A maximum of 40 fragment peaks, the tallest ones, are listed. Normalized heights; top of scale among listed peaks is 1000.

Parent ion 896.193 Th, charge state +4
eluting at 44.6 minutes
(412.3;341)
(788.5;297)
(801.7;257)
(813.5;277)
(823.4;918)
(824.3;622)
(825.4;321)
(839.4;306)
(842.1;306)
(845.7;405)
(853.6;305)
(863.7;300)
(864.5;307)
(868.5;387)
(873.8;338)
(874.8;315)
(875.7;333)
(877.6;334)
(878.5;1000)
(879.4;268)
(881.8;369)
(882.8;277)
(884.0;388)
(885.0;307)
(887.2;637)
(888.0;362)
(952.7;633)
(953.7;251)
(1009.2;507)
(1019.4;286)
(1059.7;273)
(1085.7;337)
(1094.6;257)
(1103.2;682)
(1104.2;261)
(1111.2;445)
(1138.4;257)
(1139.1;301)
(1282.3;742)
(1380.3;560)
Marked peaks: y7 = 823.4; y7 2+ = 412.3; y9 = 1019.4; y15 2+ = 845.7; y17 2+ = 952.7; y18 2+ = 1009.2; y19 2+ = 1059.7; y20 2+ = 1103.2; y31 3+ = 1111.2; b24 2+ = 1282.3; b26 2+ = 1380.3; y21 2+ or b22-NH3 2+ = 1138.4; y7 isotope = 824.3
Shortlist: {"NHEGGLSTSEFFASTLTLDNLGRDPVPANQTHR": "fairly high, 90%"}
Modifications: none; Formula: C153H237N47O53; Bond coverage: 8 of 32; Residues the ladder does not order: N1-H2, E3-A13, T17-L18, D19-D24, P25-V26, P27-R33

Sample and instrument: Sample conditions: run type: standard; material: synthetic tryptic peptide pool. Fragmentation by CID; spectra measured on Orbitrap Fusion ETD. Fragments were measured at unit resolution, so match them within 0.5 m/z. No biological sample was used; the peptides were synthesised.